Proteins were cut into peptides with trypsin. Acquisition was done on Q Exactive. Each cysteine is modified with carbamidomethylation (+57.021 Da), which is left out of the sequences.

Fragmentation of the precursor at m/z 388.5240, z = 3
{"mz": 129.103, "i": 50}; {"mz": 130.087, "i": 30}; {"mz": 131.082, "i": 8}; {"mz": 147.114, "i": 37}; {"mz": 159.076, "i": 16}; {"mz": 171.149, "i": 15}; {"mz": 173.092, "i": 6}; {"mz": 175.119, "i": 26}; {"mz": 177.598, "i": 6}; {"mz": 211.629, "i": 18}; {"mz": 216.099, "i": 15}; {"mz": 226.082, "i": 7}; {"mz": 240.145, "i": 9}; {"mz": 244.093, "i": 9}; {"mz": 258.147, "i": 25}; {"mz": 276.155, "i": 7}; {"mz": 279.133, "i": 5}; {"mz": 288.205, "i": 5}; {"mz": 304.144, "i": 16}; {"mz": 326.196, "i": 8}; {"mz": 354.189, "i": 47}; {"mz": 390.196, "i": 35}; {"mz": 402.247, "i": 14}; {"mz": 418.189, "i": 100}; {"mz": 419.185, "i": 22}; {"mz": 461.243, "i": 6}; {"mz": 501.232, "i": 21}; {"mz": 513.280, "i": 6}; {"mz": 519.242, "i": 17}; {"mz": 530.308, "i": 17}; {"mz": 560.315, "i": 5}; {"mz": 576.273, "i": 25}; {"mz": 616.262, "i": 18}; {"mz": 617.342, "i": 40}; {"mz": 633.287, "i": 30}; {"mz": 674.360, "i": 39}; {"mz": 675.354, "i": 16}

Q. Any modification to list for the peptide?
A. Yes - oxidation on M2.

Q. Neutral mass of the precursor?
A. (m/z − 1.00728) × 3 = 1162.550 Da.

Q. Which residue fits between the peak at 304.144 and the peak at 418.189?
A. They sit 114.045 apart, and that matches asparagine (N) (residue mass 114.043).

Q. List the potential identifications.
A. RM(+15.99)NLNENEK (confidence 99%)

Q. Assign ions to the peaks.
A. y1-H2O 129.103, y1-NH3 130.087, y1 147.114, int NE-CO 216.099, int NE-H2O 226.082, b2-CH4SO 240.145, int NE 244.093, y2-H2O 258.147, y2 276.155, b2 304.144, b3-CH4SO 354.189, y3 390.196, b3 418.189, y4-H2O 501.232, y4 519.242, y5-NH3 616.262, y5 633.287

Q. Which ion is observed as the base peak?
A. The peak at m/z 418.189 is the ion b3, which here means the first 3 residues (RMN), charge 1+.

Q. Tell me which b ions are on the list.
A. b2 and b3.